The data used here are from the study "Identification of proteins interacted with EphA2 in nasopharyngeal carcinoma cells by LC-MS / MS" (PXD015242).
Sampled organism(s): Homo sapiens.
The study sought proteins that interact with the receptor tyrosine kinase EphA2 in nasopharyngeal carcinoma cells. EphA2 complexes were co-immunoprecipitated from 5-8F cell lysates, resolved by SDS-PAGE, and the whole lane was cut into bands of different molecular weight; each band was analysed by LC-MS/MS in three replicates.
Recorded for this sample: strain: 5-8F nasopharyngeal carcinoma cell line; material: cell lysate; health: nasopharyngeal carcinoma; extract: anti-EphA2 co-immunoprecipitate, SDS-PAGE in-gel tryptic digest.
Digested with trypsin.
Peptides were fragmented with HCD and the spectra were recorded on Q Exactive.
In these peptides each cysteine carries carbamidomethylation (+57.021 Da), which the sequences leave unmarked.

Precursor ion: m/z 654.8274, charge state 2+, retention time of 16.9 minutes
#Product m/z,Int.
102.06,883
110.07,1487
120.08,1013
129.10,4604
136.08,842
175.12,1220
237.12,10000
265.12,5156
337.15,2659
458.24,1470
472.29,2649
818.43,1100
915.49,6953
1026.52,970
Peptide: TYEPSSATPVTR
Posterior probability: 0.90
Could also be: n/a
Mods: none; Theoretical neutral mass: 1307.6357 Da; Explained intensity: 76%; Cleavages seen: 5 of 11; Species: Homo sapiens; Measured neutral mass: 1307.640 Da
Peak identities: 175.12: y1, 472.29: y4, 818.43: y8, 915.49: y9, 458.24: y9 2+, 265.12: b2, 1026.52: y10-H2O, 237.12: a2, 102.06: imm. E, 136.08: imm. Y